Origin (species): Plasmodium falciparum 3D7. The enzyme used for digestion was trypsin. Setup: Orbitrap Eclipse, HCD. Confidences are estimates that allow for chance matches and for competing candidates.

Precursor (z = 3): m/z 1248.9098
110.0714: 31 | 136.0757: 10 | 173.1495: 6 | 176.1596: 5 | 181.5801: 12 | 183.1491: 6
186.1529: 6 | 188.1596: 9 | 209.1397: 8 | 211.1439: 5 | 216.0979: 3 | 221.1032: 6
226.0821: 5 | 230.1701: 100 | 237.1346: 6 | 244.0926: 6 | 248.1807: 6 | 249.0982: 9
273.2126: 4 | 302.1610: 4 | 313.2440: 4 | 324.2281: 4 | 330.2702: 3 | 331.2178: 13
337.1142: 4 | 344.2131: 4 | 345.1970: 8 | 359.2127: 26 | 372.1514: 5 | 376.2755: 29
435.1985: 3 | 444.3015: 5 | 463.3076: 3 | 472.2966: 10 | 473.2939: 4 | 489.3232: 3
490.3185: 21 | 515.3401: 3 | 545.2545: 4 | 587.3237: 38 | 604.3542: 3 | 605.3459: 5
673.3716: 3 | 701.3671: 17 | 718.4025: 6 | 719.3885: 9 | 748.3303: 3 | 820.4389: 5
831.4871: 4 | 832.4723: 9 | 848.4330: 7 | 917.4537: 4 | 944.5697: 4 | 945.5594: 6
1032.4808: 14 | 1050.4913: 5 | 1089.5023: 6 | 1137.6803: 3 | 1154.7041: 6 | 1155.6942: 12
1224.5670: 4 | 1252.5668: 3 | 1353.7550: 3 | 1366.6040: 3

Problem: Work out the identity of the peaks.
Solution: 376.2755 (y1 +K(tmt)), 490.3185 (y2 +N), 718.4025 (y4 +NN), 831.4871 (y5 +L), 944.5697 (y6 +L), 1154.7041 (y8 +PI), 359.2127 (b1 +(tmt)-E), 472.2966 (b2 +L), 587.3237 (b3 +D), 701.3671 (b4 +N), 848.4330 (b5 +F), 473.2939 (y2-NH3), 1137.6803 (y8-NH3), 917.4537 (b6-H3PO4), 1032.4808 (b7-H3PO4), 1089.5023 (b8-H3PO4), 1252.5668 (b9-H3PO4), 1366.6040 (b10-H3PO4), 331.2178 (a1), 444.3015 (a2), 673.3716 (a4), 820.4389 (a5), 183.1491 (PI-CO internal), 209.1397 (HV-CO internal), 211.1439 (PI internal), 216.0979 (NE-CO internal), 226.0821 (NE-H2O internal), 237.1346 (HV internal), 244.0926 (NE internal), 324.2281 (PIL internal), 372.1514 (NEQ internal), 110.0714 (Imm-H), 136.0757 (Imm-Y), 230.1701 (tag ion)

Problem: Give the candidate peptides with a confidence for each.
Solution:
- (tmt)-ELDNFS(ph)DGYNEQNEQHVM(ox)DPILLNNNK(tmt)	98%

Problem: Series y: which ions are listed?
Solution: y1, y2, y4, y5, y6 and y8.